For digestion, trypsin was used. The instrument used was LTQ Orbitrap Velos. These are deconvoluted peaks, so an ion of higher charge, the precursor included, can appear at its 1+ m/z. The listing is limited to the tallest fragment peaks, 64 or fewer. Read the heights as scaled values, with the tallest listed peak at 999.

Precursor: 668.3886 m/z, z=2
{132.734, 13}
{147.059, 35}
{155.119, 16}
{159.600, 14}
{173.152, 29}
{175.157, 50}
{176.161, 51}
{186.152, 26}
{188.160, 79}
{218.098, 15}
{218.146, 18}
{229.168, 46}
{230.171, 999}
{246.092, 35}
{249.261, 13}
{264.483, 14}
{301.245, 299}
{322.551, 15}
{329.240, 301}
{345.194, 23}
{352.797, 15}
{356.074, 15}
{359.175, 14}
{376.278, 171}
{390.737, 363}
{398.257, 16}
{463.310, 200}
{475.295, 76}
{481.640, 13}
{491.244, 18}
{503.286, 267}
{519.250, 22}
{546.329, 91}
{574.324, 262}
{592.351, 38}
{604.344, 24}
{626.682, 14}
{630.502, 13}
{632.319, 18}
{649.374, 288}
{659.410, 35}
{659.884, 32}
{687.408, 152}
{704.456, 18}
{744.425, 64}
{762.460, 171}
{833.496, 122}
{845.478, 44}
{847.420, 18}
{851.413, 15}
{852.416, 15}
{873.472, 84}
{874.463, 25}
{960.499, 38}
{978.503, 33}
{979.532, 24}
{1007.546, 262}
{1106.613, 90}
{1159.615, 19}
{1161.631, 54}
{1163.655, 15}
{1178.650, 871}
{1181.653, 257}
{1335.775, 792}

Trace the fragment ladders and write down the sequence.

From precursor m/z 668.3886 and charge 2+, the neutral mass comes to 1334.763 Da.

Starting from water plus a proton (19.018), the y series reads from the C-terminus:
y1 376.278: +357.260 = K(+229.16)
y2 463.310: +87.032 = S
y3 592.351: +129.041 = E
y4 649.374: +57.023 = G
y5 762.460: +113.086 = L/I
y6 833.496: +71.036 = A
y7 1007.546: +174.050 = C(+71.04)
MH+ - last y ion: 328.22 = V with the terminal +229.16

Reading from the N-terminal end, the b series starts at a proton (1.007):
b1 329.240: +328.233 = V with the terminal +229.16
b2 503.286: +174.046 = C(+71.04)
b3 574.324: +71.038 = A
b4 687.408: +113.084 = L/I
b5 744.425: +57.017 = G
b6 873.472: +129.047 = E
b7 960.499: +87.027 = S
Step from the final b ion to the whole peptide (MH+ - H2O): 357.26 = K(+229.16)

The peptide that matches is (+229.16)-VC(+71.04)ALGESK(+229.16), with a calculated mass of 1334.763 Da. The mass differences alone cannot distinguish L from I.

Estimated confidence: 0.99
Peak assignments: {"internal-C(+71.04)A-CO": 218.098, "cleaved tag": 230.171, "internal-C(+71.04)A": 246.092, "a_1": 301.245, "b_1": 329.240, "internal-C(+71.04)AL": 359.175, "y_1": 376.278, "y_2": 463.310, "a_2": 475.295, "b_2": 503.286, "a_3": 546.329, "b_3": 574.324, "y_3": 592.351, "y_4": 649.374, "a_4": 659.410, "p-NH3++": 659.884, "b_4": 687.408, "b_5": 744.425, "y_5": 762.460, "y_6": 833.496, "a_6": 845.478, "b_6": 873.472, "b_7": 960.499, "y_7": 1007.546, "p": 1335.775}